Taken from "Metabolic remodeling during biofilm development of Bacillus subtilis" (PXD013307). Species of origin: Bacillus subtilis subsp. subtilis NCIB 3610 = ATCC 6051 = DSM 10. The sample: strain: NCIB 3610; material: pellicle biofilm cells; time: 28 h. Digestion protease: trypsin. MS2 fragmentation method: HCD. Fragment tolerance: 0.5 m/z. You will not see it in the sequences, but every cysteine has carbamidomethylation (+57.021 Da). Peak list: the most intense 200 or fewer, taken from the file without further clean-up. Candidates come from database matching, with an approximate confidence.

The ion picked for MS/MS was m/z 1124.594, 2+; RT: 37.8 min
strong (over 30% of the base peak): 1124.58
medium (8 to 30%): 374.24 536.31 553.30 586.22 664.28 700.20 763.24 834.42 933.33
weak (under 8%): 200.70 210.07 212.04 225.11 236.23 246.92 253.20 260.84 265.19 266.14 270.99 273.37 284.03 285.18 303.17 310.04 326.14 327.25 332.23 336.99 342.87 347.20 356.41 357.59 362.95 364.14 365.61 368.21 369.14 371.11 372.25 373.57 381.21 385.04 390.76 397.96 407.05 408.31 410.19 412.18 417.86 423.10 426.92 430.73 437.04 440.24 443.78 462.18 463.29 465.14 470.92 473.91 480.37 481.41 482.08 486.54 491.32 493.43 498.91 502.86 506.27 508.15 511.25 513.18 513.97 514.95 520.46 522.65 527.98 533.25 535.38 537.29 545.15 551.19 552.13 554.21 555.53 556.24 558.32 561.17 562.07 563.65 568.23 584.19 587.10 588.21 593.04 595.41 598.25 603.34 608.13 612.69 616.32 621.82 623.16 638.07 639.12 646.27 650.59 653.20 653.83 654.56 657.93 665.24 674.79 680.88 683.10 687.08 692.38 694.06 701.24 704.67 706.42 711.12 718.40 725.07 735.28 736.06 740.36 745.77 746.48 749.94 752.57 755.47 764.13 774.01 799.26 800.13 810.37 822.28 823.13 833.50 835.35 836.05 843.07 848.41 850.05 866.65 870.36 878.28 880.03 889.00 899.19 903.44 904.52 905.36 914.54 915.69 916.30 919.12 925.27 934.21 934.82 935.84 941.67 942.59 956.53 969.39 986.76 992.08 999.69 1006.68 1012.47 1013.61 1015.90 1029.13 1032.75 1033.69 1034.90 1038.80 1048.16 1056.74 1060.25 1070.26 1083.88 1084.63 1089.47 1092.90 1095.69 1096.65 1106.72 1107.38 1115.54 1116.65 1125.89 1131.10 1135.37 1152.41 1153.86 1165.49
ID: ALVDHQVAVVGM[+15.9949]AAAVNPDAGVK
Posterior probability: 0.99
Alternatives: n/a
Modifications: oxidation on M12
Chemical formula: C97H162N28O31S
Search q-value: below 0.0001
Protein match: Phosphate-binding protein PstS (pstS, P46338)
Location: 112-134
Neutral mass: 2247.173 Da
Order taken from the database: A1-H5, V10-G11, P18-D19, G21-K23
Peak identities: 266.14 (b3-H2O), 303.17 (y3), 374.24 (y4), 381.21 (b4-H2O), 508.15 (a5), 536.31 (b5), 537.29 (b5+i), 586.22 (y6), 587.10 (y6+i), 646.27 (b6-H2O), 664.28 (b6), 665.24 (b6+i), 700.20 (y7), 701.24 (y7+i), 735.28 (a7), 763.24 (b7), 764.13 (b7+i), 799.26 (y8), 834.42 (b8), 835.35 (b8+i), 870.36 (y9), 933.33 (b9), 934.21 (b9+i), 1012.47 (y11), 1089.47 (b11), 1115.54 (p-H2O(2+))